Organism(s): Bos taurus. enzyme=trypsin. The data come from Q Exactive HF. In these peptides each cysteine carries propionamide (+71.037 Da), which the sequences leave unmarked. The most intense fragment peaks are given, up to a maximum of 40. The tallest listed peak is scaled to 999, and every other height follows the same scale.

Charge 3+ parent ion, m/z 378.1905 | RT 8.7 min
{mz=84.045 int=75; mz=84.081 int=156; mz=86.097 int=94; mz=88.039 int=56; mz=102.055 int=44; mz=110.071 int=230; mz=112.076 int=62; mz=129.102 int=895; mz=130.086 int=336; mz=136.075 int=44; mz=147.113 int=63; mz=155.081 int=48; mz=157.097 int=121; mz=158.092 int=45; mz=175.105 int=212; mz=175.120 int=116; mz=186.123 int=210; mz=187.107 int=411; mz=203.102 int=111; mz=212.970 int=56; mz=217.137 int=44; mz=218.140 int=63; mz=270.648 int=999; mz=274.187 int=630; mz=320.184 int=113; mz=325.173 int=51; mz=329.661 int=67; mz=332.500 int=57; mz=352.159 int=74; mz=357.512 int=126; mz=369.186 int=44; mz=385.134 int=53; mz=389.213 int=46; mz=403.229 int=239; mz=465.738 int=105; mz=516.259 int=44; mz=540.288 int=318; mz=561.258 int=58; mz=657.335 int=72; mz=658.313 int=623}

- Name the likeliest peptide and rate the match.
    TTSGKPGDN(+0.98)VR	99%

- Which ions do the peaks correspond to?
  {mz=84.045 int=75 [n/a]; mz=84.081 int=156 [imm(K-NH3)]; mz=86.097 int=94 [n/a]; mz=88.039 int=56 [imm(D)]; mz=102.055 int=44 [n/a]; mz=110.071 int=230 [n/a]; mz=112.076 int=62 [n/a]; mz=129.102 int=895 [n/a]; mz=130.086 int=336 [n/a]; mz=136.075 int=44 [n/a]; mz=147.113 int=63 [n/a]; mz=155.081 int=48 [n/a]; mz=157.097 int=121 [n/a]; mz=158.092 int=45 [y1-NH3]; mz=175.105 int=212 [a2]; mz=175.120 int=116 [y1]; mz=186.123 int=210 [n/a]; mz=187.107 int=411 [n/a]; mz=203.102 int=111 [b2]; mz=212.970 int=56 [n/a]; mz=217.137 int=44 [n/a]; mz=218.140 int=63 [n/a]; mz=270.648 int=999 [n/a]; mz=274.187 int=630 [y2]; mz=320.184 int=113 [n/a]; mz=325.173 int=51 [n/a]; mz=329.661 int=67 [y6²⁺]; mz=332.500 int=57 [n/a]; mz=352.159 int=74 [n/a]; mz=357.512 int=126 [n/a]; mz=369.186 int=44 [n/a]; mz=385.134 int=53 [PGDN(+0.98) internal]; mz=389.213 int=46 [y3]; mz=403.229 int=239 [n/a]; mz=465.738 int=105 [y9²⁺]; mz=516.259 int=44 [y10²⁺]; mz=540.288 int=318 [n/a]; mz=561.258 int=58 [y5]; mz=657.335 int=72 [n/a]; mz=658.313 int=623 [y6]}

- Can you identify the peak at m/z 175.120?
  For m/z 175.120, the assignment is y1: the last residue (R), charge 1+.

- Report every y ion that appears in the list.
  y1, y2, y3, y5, y6, y9 and y10.

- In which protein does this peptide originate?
  Succinyl-CoA:3-ketoacid-coenzyme A transferase (OXCT1, A0A3Q1LIX4), residues 292 to 302.

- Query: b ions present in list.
  b2.